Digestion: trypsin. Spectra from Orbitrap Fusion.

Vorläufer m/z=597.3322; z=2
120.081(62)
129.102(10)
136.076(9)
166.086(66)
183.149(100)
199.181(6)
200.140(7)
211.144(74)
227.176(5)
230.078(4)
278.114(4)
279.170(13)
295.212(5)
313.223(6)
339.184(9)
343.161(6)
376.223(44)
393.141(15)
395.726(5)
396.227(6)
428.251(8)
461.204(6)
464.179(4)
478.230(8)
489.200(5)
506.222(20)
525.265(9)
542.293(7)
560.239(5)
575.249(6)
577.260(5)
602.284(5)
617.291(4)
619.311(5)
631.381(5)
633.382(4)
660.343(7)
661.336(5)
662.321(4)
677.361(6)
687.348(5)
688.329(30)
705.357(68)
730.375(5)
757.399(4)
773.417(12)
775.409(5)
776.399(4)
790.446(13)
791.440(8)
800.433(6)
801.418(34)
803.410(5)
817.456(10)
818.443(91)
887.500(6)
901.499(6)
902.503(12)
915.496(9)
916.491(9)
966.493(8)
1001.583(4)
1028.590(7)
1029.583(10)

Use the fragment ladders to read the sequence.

Precursor: m/z 597.3322; charge: 2+; neutral mass: 1192.650 Da.

y series, read from the C-terminus, beginning at water plus a proton (19.018):
y1 166.086: +147.068 = F
y2 279.170: +113.084 = L/I
y3 376.223: +97.053 = P
What remains between the final y ion and the whole peptide (MH+)? 817.43 = a gap, left open

b series | from N-terminus | start H+ (1.007):
b2 200.140: +199.133 = tentatively A + K, order unknown
b3 313.223: +113.083 = L/I
b4 428.251: +115.028 = D
b5 542.293: +114.042 = N
b6 705.357: +163.064 = Y
b7 818.443: +113.086 = L/I
b8 915.496: +97.053 = P
From: last b ion; to: whole peptide (MH+ - H2O); difference: 260.15 = tentatively F + L/I, order unknown

What the steps support is [199.133]LDNYLPLF; they leave the rest open. L stands for leucine or isoleucine, which have the same mass.

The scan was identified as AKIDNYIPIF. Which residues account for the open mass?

The gap of 199.133 is AK, calculated 199.132.
The peptide's calculated mass is 1192.649 Da.

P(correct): 99%
Peak labels: 120.08 [immonium F]; 136.08 [immonium Y]; 166.09 [y1]; 183.15 [internal IP-28]; 200.14 [b2]; 211.14 [internal IP]; 230.08 [internal DN]; 278.11 [internal NY]; 279.17 [y2]; 295.21 [b3-18]; 313.22 [b3]; 343.16 [internal IDN]; 376.22 [y3]; 393.14 [internal DNY]; 428.25 [b4]; 506.22 [internal IDNY]; 525.27 [b5-17]; 542.29 [b5]; 677.36 [a6]; 687.35 [b6-18]; 688.33 [b6-17]; 705.36 [b6]; 790.45 [a7]; 800.43 [b7-18]; 801.42 [b7-17]; 818.44 [b7]; 887.50 [a8]; 915.50 [b8]